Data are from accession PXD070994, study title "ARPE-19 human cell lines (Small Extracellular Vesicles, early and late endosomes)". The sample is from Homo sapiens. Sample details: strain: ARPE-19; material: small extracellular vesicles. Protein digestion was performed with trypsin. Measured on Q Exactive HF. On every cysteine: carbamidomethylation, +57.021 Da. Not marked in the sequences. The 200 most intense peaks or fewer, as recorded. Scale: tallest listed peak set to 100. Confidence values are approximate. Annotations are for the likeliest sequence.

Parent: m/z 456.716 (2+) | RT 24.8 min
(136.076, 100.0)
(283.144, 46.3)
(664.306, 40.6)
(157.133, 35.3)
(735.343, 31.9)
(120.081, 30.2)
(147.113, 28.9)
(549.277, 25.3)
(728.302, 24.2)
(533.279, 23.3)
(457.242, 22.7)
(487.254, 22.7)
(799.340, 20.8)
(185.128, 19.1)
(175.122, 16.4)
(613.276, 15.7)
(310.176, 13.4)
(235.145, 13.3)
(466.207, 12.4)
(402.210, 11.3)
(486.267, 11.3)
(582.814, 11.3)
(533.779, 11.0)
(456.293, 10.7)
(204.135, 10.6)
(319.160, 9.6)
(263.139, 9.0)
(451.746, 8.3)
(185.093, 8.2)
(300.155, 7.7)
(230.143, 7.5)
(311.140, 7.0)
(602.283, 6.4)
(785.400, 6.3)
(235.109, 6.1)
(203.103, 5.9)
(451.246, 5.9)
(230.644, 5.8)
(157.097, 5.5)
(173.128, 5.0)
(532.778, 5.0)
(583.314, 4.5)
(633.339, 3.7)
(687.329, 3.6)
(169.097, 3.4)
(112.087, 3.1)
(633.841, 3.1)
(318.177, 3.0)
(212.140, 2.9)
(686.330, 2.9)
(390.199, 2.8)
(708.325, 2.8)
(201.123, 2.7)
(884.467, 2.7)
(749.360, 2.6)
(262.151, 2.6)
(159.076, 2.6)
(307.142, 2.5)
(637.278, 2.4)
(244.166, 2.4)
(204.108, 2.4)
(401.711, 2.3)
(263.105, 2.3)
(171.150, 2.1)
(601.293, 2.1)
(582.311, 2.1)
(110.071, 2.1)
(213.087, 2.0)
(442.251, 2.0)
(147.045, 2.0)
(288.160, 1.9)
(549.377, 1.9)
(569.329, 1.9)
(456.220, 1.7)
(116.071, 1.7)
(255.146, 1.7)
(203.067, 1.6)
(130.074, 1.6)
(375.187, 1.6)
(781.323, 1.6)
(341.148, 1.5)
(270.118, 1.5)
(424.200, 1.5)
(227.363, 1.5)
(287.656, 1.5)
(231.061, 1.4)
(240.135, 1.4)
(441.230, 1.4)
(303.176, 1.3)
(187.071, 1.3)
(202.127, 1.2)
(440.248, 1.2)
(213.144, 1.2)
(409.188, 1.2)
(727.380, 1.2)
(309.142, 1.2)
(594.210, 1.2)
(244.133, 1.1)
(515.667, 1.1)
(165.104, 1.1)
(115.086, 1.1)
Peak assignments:
262.15: y2
409.19: y3
466.21: y4
613.28: y5
307.14: y5^2+
728.30: y6
799.34: y7
185.13: b2
300.16: b3
402.21: y4-64
549.28: y5-64
664.31: y6-64
735.34: y7-64
781.32: y7-18
157.13: a2
112.09: immonium R-17
120.08: immonium F
Sequences that fit:
#1 IADFGM[Oxidation]SR (confident)
Modified residues: oxidation on M6
Calculated monoisotopic mass: 911.4171 Da
Share of listed intensity explained: 34%
Backbone bonds with an ion: 6 of 7
Measured neutral mass: 911.417 Da
Order taken from the database: S7-R8